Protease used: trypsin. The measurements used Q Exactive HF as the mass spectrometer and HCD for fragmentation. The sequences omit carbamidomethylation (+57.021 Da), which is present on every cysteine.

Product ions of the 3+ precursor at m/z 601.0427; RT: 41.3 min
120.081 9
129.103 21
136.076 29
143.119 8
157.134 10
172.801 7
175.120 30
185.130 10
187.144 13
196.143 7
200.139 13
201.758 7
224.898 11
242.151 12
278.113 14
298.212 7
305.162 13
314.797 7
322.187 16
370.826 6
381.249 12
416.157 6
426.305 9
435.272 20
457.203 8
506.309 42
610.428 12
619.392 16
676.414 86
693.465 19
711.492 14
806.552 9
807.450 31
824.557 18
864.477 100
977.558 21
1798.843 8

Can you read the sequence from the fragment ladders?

The uncharged mass of the precursor at m/z 601.0427 (3+) is 1800.106 Da.

Series: y; read from: C-terminus; start: water plus a proton (19.018):
y1 175.120: +156.102 = R
y2 322.187: +147.067 = F
y3 435.272: +113.085 = L/I
y4 506.309: +71.037 = A
y5 619.392: +113.083 = L/I
y6 676.414: +57.022 = G
y7 807.450: +131.036 = M
y8 864.477: +57.027 = G
y9 977.558: +113.081 = L/I
Remainder from the last y ion to MH+: 823.56 = a gap that this step does not resolve

Reading the b ions from the N-terminus, with a proton (1.007) as the start:
b2 200.139: +199.132 = perhaps A + K (order unknown)
b4 426.305: +226.166 = possibly L/I + L/I
b6 610.428: +184.123 = perhaps A + L/I (order unknown)
b8 824.557: +214.129 = perhaps L/I + T (order unknown)

Combined: [199.132 Da][226.166 Da][184.123 Da][214.129 Da]LGMGLALFR. These steps give only the mass of each gap. Mass does not tell L from I, so L stands for either.

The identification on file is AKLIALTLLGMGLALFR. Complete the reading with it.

AK accounts for the 199.132 gap (calc. 199.132).
LI accounts for the 226.166 gap (calc. 226.168).
AL accounts for the 184.123 gap (calc. 184.121).
TL accounts for the 214.129 gap (calc. 214.132).
Whole peptide: calculated 1800.106 Da, measured 1800.106.

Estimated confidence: high
Peak annotations: 864.48: y(8) | 676.41: y(6) | 506.31: y(4) | 807.45: y(7) | 175.12: y(1) | 977.56: y(9) | 435.27: y(3) | 693.47: b(7)-H2O | 824.56: b(8) | 619.39: y(5) | 322.19: y(2) | 305.16: y(2)-NH3 | 200.14: b(2) | 610.43: b(6) | 242.15: internal-GLA | 157.13: internal-IA-CO | 185.13: internal-IA | 426.31: b(4) | 806.55: b(8)-H2O | 120.08: imm(F) | 298.21: internal-LIA